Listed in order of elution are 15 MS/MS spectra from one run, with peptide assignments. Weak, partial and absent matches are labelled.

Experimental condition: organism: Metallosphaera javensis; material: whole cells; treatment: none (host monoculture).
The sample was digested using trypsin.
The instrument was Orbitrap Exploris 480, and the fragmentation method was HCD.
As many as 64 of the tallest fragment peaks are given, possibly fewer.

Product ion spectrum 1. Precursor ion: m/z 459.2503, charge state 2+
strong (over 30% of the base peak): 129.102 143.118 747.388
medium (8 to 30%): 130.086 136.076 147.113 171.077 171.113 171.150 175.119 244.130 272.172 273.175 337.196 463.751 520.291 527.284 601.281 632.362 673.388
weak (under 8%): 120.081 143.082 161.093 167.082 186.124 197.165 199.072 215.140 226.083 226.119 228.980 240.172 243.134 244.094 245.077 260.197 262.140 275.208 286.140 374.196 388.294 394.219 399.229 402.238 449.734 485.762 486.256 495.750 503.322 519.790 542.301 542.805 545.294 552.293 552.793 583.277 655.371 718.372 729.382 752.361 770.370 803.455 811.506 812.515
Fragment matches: {"147.113": "y1", "260.197": "y2", "388.294": "y3", "503.322": "y4", "632.362": "y5", "747.388": "y6", "374.196": "y6++", "171.113": "b2", "286.140": "b3", "129.102": "y1-H2O", "130.086": "y1-NH3", "729.382": "y6-H2O", "143.118": "a2", "486.256": "internal EDKL"}
ID: GLDEDKLK
Confidence: 95%
Precursor mass error: -0.6 ppm; Bonds covered: 6 of 7; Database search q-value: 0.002; Measured neutral mass: 916.486 Da; Order not fixed by the main ion series: G1-L2

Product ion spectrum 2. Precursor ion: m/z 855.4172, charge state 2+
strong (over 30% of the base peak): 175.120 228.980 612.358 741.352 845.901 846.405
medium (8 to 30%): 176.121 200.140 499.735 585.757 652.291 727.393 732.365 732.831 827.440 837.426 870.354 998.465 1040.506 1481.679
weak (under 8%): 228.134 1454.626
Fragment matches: no assignments
ID: unknown
Measured neutral mass: 1708.820 Da

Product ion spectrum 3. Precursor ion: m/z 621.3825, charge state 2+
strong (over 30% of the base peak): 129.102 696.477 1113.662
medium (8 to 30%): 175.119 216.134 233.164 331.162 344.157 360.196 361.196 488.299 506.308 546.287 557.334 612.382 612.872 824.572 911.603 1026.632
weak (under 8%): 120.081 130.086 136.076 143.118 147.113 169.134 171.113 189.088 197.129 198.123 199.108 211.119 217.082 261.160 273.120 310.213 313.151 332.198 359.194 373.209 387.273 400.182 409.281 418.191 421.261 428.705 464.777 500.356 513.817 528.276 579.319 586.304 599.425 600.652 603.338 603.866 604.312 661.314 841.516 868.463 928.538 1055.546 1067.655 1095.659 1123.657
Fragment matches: no assignments
ID: unassigned
Measured neutral mass: 1240.750 Da

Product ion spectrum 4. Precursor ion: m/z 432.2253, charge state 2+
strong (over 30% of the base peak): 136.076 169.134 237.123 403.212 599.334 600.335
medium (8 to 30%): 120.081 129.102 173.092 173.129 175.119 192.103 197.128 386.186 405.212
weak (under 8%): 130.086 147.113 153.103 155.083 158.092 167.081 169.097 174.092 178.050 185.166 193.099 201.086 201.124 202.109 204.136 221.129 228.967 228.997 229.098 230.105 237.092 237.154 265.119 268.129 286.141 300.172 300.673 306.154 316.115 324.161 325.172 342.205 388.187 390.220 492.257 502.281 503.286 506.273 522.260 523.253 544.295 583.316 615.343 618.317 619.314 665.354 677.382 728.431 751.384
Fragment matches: {"175.119": "y1", "403.212": "y3", "502.281": "y4", "599.334": "y5", "300.172": "y5++", "265.119": "b2", "158.092": "y1-NH3", "386.186": "y3-NH3", "237.123": "a2", "169.134": "internal PV-CO", "197.128": "internal PV", "136.076": "imm Y"}
ID: TYPVPMR
Confidence: 80%
Measured neutral mass: 862.436 Da

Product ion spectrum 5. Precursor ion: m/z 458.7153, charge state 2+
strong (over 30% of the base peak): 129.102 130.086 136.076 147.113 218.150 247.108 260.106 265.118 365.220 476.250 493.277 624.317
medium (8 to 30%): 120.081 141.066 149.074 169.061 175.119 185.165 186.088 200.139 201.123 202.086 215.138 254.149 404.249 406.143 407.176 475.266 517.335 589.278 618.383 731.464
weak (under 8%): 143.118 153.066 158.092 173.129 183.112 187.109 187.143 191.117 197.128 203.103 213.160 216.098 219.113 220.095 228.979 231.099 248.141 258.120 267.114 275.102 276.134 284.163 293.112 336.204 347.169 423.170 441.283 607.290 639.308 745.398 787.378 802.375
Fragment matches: {"147.113": "y1", "218.150": "y2", "365.220": "y3", "493.277": "y4", "624.317": "y5", "787.378": "y6", "293.112": "b2", "129.102": "y1-H2O", "130.086": "y1-NH3", "200.139": "y2-H2O", "201.123": "y2-NH3", "475.266": "y4-H2O", "476.250": "y4-NH3", "607.290": "y5-NH3", "275.102": "b2-H2O", "406.143": "b3-H2O", "265.118": "a2", "191.117": "internal FA-CO", "219.113": "internal FA", "248.141": "internal QF-CO", "260.106": "internal MQ", "276.134": "internal QF", "347.169": "internal QFA", "407.176": "internal MQF", "423.170": "internal YMQ", "120.081": "imm F", "136.076": "imm Y"}
ID: EYMQFAK
Confidence: 98%
Precursor mass error: +0.0 ppm; Bonds covered: 6 of 6; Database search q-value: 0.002; Measured neutral mass: 915.416 Da; Order not fixed by the main ion series: none

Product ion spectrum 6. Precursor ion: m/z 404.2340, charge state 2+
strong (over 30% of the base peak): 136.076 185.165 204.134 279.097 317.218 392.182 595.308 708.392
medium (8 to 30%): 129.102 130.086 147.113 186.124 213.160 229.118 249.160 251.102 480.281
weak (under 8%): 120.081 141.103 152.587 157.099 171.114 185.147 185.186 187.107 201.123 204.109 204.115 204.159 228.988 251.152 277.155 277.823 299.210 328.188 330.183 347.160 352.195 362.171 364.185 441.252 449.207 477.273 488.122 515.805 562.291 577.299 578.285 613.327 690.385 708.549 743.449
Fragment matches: {"147.113": "y1", "204.134": "y2", "317.218": "y3", "480.281": "y4", "595.308": "y5", "708.392": "y6", "213.160": "b2", "328.188": "b3", "129.102": "y1-H2O", "130.086": "y1-NH3", "186.124": "y2-H2O", "187.107": "y2-NH3", "299.210": "y3-H2O", "577.299": "y5-H2O", "578.285": "y5-NH3", "690.385": "y6-H2O", "185.165": "a2", "171.114": "internal IG", "201.123": "internal LD-CO", "229.118": "internal LD", "249.160": "internal YI-CO", "251.102": "internal DY-CO", "277.155": "internal YI", "279.097": "internal DY", "392.182": "internal LDY", "449.207": "internal DYIG", "136.076": "imm Y"}
ID: VLDYIGK
Confidence: 95%
Precursor mass error: -0.4 ppm; Bonds covered: 6 of 6; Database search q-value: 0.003; Measured neutral mass: 806.453 Da; Order not fixed by the main ion series: none

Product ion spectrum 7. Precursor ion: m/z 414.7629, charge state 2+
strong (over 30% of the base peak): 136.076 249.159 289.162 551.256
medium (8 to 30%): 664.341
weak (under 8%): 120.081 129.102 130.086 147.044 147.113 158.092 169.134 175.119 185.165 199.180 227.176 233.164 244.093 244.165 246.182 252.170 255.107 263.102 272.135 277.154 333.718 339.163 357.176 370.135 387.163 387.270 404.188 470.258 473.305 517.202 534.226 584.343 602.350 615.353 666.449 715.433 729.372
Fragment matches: {"147.113": "y1", "246.182": "y2", "473.305": "y4", "602.350": "y5", "715.433": "y6", "227.176": "b2", "470.258": "b4", "129.102": "y1-H2O", "130.086": "y1-NH3", "584.343": "y5-H2O", "199.180": "a2"}
ID: IIENLVK
Confidence: 90%
Precursor mass error: -0.5 ppm; Bonds covered: 6 of 6; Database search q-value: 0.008; Measured neutral mass: 827.511 Da; Order not fixed by the main ion series: none

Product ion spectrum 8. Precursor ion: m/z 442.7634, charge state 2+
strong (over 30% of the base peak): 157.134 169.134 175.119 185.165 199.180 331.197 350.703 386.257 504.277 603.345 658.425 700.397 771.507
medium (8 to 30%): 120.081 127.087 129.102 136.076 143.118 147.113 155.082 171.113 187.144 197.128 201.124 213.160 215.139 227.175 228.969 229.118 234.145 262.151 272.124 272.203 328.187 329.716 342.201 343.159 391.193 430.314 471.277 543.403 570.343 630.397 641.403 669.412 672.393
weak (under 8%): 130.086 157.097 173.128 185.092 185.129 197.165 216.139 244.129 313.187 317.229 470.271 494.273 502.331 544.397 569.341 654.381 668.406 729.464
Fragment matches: {"175.119": "y1", "262.151": "y2", "391.193": "y3", "504.277": "y4", "603.345": "y5", "700.397": "y6", "350.703": "y6++", "185.129": "b2", "244.129": "y4-NH3++", "157.134": "a2", "342.201": "internal VIE"}
ID: AIPVIESR
Confidence: 95%
Precursor mass error: -0.5 ppm; Bonds covered: 6 of 7; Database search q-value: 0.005; Measured neutral mass: 883.512 Da; Order not fixed by the main ion series: A1-I2

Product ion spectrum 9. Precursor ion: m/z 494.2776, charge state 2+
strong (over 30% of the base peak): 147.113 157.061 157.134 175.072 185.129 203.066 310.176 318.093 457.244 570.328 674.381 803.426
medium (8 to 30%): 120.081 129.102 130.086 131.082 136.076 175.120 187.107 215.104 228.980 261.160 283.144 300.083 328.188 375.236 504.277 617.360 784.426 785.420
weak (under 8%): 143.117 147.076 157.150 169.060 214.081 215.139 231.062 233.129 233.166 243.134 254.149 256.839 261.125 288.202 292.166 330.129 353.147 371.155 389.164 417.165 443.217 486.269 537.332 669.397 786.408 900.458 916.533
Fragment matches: {"175.120": "y1", "288.202": "y2", "375.236": "y3", "504.277": "y4", "617.360": "y5", "674.381": "y6", "803.426": "y7", "185.129": "b2", "486.269": "y4-H2O", "785.420": "y7-H2O", "786.408": "y7-NH3", "157.134": "a2"}
ID: ALEGIESLR
Confidence: 99%
Precursor mass error: +1.0 ppm; Bonds covered: 7 of 8; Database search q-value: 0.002; Measured neutral mass: 986.541 Da; Order not fixed by the main ion series: A1-L2

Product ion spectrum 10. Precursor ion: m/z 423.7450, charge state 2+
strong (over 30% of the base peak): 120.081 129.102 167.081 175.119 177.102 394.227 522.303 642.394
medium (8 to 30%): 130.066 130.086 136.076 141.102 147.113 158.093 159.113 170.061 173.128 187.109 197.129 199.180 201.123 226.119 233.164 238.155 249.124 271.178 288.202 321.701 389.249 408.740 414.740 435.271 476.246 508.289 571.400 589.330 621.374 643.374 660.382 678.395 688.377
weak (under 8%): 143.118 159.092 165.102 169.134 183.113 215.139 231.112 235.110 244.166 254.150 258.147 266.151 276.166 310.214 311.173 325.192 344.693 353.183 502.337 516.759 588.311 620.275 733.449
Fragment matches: {"175.119": "y1", "288.202": "y2", "389.249": "y3", "502.337": "y4", "158.093": "y1-NH3", "271.178": "y2-NH3", "642.394": "y6-H2O", "643.374": "y6-NH3", "321.701": "y6-H2O++", "414.740": "parent-H2O++", "159.092": "imm W"}
ID: WTGLTIR
Confidence: 70%
Measured neutral mass: 845.475 Da

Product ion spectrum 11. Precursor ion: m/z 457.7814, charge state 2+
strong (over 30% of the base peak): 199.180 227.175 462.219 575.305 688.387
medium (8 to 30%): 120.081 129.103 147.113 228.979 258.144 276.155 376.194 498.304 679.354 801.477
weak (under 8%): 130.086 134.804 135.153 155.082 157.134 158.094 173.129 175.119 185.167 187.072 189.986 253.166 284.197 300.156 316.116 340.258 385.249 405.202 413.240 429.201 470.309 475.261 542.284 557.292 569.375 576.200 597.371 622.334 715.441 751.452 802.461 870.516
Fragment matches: {"147.113": "y1", "276.155": "y2", "405.202": "y3", "462.219": "y4", "575.305": "y5", "688.387": "y6", "801.477": "y7", "227.175": "b2", "340.258": "b3", "129.103": "y1-H2O", "130.086": "y1-NH3", "258.144": "y2-H2O", "557.292": "y5-H2O", "199.180": "a2", "187.072": "internal GE", "284.197": "internal LLG", "300.156": "internal LGE", "316.116": "internal GEE", "413.240": "internal LLGE", "429.201": "internal LGEE"}
ID: LLLLGEEK
Confidence: 99%
Precursor mass error: -0.2 ppm; Bonds covered: 7 of 7; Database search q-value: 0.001; Measured neutral mass: 913.548 Da; Order not fixed by the main ion series: none
Likely also present: LRVEVPGFVSNR (3+, m/z 458.26): y1 175.119, y3 376.194, y4 475.261, b4 498.304, b5 597.371, y5 622.334, y6 679.354

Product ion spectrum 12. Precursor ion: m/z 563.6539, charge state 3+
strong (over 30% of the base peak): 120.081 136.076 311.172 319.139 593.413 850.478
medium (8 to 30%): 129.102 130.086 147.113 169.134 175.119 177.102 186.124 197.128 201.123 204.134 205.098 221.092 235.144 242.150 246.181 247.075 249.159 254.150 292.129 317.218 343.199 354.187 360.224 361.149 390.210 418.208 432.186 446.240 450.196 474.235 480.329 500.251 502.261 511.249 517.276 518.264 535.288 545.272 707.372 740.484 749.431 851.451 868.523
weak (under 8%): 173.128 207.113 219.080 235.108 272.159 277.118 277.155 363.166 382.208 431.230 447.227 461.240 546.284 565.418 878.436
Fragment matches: no assignments
ID: unknown
Measured neutral mass: 1687.940 Da

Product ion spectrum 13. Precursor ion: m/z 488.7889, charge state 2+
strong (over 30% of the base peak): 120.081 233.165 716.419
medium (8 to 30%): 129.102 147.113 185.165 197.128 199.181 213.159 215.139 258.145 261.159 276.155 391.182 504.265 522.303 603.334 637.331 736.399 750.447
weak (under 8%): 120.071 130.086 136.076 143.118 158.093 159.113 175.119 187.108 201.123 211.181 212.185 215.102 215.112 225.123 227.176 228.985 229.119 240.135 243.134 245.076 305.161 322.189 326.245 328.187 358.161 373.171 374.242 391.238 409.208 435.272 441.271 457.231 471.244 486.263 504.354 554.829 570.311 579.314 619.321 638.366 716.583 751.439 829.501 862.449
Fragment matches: no assignments
ID: unassigned
Measured neutral mass: 975.563 Da

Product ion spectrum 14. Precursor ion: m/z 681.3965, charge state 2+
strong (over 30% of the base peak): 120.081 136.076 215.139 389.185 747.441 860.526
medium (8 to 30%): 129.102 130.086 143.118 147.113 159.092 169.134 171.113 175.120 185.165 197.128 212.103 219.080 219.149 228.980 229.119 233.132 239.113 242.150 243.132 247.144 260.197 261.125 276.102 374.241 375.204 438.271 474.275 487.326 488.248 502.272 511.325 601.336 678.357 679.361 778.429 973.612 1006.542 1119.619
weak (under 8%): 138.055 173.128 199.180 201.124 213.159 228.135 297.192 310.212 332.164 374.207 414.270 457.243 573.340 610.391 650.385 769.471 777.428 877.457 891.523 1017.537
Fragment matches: no assignments
ID: none found
Measured neutral mass: 1360.778 Da

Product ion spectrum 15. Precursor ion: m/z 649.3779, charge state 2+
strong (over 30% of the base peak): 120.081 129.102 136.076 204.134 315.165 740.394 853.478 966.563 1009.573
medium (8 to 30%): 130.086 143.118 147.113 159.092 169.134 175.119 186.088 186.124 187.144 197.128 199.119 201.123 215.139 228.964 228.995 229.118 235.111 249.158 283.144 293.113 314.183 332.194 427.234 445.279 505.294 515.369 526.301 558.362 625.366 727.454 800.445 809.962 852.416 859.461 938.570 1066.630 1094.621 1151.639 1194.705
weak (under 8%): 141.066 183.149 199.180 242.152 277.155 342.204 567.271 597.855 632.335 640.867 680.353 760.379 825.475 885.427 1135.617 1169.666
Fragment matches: no assignments
ID: no confident match
Measured neutral mass: 1296.741 Da